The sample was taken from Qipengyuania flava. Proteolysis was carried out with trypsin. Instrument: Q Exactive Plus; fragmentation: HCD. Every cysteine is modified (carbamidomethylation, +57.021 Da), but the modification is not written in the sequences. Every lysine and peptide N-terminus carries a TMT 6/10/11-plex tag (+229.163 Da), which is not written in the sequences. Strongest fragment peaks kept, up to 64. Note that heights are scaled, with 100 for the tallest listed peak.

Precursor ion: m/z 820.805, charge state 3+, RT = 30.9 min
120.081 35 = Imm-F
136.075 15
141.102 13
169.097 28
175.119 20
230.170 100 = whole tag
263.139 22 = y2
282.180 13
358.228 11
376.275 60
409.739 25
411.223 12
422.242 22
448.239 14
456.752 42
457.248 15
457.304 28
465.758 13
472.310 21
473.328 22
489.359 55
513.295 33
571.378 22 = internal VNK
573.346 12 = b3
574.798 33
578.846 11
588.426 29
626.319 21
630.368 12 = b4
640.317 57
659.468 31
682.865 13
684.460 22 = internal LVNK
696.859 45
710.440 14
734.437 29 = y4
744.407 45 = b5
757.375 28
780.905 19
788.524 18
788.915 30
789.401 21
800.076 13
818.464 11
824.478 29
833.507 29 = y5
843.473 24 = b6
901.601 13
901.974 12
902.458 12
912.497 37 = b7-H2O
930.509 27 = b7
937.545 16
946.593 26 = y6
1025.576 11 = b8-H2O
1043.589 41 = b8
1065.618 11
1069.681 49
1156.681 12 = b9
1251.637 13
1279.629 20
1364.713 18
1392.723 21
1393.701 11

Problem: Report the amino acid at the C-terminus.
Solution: F (phenylalanine).

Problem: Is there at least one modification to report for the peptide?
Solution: None.

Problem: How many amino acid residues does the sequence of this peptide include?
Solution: 19 amino acid residues.

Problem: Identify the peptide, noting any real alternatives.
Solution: ETLGNVSLIDGSVLVNKPF
Probability: 0.99

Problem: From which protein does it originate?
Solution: Patatin-like protein (D0Y83_10750, A0A5P6NCL3), residues 310 to 328 (shared; other genes: 1).

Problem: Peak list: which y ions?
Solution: y2, y4, y5 and y6.